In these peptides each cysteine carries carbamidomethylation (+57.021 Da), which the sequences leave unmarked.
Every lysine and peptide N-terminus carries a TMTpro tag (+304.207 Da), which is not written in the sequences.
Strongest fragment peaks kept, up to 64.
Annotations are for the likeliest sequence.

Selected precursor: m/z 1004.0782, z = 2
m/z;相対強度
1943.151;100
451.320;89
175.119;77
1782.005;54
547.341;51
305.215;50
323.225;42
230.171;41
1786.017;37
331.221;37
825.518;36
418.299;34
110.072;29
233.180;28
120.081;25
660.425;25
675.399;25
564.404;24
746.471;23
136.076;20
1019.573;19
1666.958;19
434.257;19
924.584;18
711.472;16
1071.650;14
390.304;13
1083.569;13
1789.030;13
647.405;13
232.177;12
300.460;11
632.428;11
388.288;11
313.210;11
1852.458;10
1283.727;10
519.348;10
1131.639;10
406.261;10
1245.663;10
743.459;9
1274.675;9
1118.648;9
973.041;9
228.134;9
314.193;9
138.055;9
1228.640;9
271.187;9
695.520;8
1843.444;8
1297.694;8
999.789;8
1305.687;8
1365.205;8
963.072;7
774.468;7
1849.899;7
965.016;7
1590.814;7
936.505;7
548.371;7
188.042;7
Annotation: y_1 (451.320), b_2 (547.341), tag ion (305.215), y_4 (825.518), b_1 (418.299), immonium F (120.081), b_3 (660.425), y_2 (564.404), b_6-CH4SO (1019.573), y_5 (924.584), y_3 (711.472), y_6 (1071.650), a_1 (390.304), b_6 (1083.569), a_3 (632.428), y_8-CH4SO (1283.727), a_2 (519.348), b_4-CH4SO (743.459), b_7-CH4SO (1118.648), b_5 (936.505)
Possible identities:
1) LEIM(ox)EFVNFLK [confident]
Modified residues: oxidation on M4
Formula: C82[13C]14H153N15[15N]4O24S
Share of listed intensity explained: 37%
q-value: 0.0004
Protein: AFG3-like protein 2 (AFG3L2, A0A9F2N5S4)
Location: 321-331
Organism: Python bivittatus
Precursor neutral mass: 2006.142 Da
Order not shown by the fragments: M4-E5

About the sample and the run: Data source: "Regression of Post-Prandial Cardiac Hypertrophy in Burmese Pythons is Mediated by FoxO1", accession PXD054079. Species of origin: Python bivittatus. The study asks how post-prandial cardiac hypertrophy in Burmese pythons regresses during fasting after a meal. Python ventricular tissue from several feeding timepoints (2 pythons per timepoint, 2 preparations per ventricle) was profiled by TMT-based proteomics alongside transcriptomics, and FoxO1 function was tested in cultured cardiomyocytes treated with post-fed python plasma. Sample conditions: material: heart ventricle tissue; mixed: pooled feeding timepoints (TMT multiplex). Peptides were generated by digestion with trypsin. Run on Q Exactive HF-X. The software merged each recognised isotope cluster into one peak at charge 1.